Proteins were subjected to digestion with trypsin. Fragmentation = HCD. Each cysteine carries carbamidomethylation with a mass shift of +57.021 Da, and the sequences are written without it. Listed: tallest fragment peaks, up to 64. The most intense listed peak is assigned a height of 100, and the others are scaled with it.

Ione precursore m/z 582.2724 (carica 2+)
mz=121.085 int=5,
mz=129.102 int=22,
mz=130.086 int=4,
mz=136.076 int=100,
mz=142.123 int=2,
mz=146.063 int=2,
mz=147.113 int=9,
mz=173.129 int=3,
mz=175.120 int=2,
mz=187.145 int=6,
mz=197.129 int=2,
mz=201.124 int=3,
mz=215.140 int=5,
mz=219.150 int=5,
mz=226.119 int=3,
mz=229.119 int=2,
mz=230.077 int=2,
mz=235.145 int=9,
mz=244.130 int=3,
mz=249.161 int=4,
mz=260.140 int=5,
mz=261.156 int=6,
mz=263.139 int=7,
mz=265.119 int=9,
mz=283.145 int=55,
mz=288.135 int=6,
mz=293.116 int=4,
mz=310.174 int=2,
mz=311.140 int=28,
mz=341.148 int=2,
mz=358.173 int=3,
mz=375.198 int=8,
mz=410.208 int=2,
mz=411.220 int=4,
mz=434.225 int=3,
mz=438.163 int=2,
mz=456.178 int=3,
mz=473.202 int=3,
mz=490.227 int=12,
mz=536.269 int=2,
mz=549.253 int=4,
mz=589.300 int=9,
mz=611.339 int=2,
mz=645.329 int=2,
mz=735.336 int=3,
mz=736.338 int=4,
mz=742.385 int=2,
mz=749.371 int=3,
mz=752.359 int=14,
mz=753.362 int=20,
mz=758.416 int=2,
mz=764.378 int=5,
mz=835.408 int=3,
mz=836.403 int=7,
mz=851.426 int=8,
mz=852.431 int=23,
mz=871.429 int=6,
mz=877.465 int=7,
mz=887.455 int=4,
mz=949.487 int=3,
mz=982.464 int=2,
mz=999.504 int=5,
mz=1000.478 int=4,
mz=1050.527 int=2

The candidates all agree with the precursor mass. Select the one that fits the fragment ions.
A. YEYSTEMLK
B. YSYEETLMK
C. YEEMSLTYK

Option C. b and y ions matched in the spectrum: 5 for A, 2 for B and 8 for C.

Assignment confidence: confident, 99%
Peak assignments:
129.102 y1-H2O
130.086 y1-NH3
136.076 immonium Y
147.113 y1
265.119 a2
293.116 b2
310.174 y2
411.220 y3
611.339 y5
742.385 y6
871.429 y7
982.464 y8-H2O
1000.478 y8
Another precursor seems to contribute: YFVYVDNNK, charge 2, m/z 581.28; its peaks: y2 261.156, b2 311.140, y3 375.198, b3 410.208, y4 490.227, y5 589.300, y6 752.359, y7 851.426